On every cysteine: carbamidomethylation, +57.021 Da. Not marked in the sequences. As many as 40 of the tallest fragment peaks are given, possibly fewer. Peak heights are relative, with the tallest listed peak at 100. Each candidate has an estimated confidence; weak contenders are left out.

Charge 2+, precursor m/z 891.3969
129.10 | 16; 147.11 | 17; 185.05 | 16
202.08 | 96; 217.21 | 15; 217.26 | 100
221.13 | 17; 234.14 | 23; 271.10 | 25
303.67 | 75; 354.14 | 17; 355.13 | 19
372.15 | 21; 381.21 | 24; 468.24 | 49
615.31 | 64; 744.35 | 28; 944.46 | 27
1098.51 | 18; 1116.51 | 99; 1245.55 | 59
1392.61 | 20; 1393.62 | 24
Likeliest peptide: SNSTFEGDSIEFSFSK
Assignment confidence: 99%
Calculated monoisotopic mass: 1780.7792 Da | Precursor error: +0.0 ppm | Explained intensity: 69% | Backbone bonds with an ion: 11 of 15 | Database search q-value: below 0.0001 | Protein match: Bacitracin synthetase (bacD, Q8DTJ8) | Location: 289-304 | Organism: Streptococcus mutans | Precursor neutral mass: 1780.779 Da | Residues whose order the peaks leave open: S1-N2, S3-T4, G7-D8, S9-I10
Labelled peaks: {"147.11": "y1+", "234.14": "y2+", "381.21": "y3+", "468.24": "y4+", "615.31": "y5+", "744.35": "y6+", "944.46": "y8+", "1116.51": "y10+", "1245.55": "y11+", "1392.61": "y12+", "202.08": "b2+", "129.10": "y1-H2O+", "1098.51": "y10-H2O+", "185.05": "b2-NH3+", "271.10": "b3-H2O+", "372.15": "b4-H2O+"}

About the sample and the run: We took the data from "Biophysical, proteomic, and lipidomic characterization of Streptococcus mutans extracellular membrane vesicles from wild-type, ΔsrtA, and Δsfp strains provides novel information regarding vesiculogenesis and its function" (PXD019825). Taxonomy: Streptococcus mutans serotype C. Conditions of this sample: material: cytoplasmic membrane; medium: Terleckyj defined medium; genotype: wild type. Enzyme used for proteolysis: trypsin. The measurements were made on Q Exactive HF.